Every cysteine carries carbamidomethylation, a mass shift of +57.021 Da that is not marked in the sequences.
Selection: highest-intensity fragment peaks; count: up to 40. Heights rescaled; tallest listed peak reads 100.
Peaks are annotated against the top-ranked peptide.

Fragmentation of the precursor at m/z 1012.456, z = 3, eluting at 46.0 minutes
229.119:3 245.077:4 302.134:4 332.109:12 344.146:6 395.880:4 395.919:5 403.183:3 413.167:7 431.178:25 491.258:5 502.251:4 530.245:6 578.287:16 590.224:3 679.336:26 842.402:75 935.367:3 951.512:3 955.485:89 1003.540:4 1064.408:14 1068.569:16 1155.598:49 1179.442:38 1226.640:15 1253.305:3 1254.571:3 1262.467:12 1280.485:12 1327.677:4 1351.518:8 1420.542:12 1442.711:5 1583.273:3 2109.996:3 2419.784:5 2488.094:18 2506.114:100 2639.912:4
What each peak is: EV internal 229.12; DE internal 245.08; b3 302.13; SDE internal 332.11; DEV internal 344.15; a4 403.18; b4-H2O 413.17; b4 431.18; y5 491.26; a5 502.25; b5 530.25; y6 578.29; y7 679.34; y8 842.40; y9 955.49; y10 1068.57; y11 1155.60; y12 1226.64; y13 1327.68; y14 1442.71; y23-H2O 2488.09; y23 2506.11
Suggested sequence: VSDEVPPAHECNEEDTASIIYTSGTTGR, probability 90%
Formula: C125H195N35O51S; Share of listed intensity explained: 78%; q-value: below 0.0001; Measured neutral mass: 3034.346 Da; Residues whose order the peaks leave open: V1-D3, P6-E14, G24-R28

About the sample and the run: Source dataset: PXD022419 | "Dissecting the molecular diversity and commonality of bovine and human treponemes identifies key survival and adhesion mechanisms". Recorded for this sample: organism: Treponema phagedenis; material: cell pellet. Proteolysis: trypsin. These spectra were measured on Q Exactive.